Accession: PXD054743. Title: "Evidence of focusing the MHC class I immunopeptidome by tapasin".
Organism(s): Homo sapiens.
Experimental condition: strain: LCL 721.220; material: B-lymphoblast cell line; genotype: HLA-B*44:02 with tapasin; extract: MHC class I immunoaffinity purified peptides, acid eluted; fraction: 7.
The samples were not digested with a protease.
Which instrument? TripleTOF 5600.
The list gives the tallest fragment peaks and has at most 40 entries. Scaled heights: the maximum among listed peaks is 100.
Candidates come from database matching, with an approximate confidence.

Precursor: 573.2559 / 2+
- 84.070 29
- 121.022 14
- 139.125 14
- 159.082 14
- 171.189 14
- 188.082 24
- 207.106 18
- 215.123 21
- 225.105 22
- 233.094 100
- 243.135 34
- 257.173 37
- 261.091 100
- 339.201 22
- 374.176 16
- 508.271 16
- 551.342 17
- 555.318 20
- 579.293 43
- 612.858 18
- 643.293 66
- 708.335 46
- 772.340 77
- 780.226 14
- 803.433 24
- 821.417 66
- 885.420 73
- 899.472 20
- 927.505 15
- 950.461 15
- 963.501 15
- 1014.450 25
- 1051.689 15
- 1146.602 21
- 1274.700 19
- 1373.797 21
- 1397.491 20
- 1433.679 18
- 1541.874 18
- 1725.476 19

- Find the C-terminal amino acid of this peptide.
  Y (tyrosine).

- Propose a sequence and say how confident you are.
  MELEAM(ox)SRY, confident

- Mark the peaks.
  643.293 is y5+; 772.340 is y6+; 885.420 is y7+; 1014.450 is y8+; 261.091 is b2+; 374.176 is b3+; 579.293 is y5-CH4SO+; 708.335 is y6-CH4SO+; 821.417 is y7-CH4SO+; 950.461 is y8-CH4SO+; 233.094 is a2+